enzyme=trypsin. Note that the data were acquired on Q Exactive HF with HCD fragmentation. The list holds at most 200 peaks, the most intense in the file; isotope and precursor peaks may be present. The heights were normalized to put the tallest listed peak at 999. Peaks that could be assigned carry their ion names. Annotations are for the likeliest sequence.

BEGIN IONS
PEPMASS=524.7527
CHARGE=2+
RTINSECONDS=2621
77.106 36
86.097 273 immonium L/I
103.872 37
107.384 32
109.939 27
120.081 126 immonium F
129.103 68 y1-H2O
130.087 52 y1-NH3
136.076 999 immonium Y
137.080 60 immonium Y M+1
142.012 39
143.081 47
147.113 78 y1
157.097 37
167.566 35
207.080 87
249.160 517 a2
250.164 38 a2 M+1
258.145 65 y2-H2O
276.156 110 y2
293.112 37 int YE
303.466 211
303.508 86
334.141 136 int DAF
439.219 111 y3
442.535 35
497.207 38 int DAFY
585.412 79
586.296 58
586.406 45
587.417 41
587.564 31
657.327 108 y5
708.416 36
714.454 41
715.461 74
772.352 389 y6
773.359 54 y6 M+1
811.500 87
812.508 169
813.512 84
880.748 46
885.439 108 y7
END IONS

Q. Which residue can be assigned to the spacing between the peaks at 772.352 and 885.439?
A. The interval measures 113.087 and matches leucine or isoleucine (L/I), residue mass 113.084.

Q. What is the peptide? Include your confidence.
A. YLDAFYEK (secure, 99%)

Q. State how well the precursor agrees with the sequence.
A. Since the calculated m/z is 524.7529, the error works out to -0.4 ppm.

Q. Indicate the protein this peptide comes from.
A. Ubiquitin-conjugating enzyme E2 C (vih, Q9VTY6), residues 167 to 174.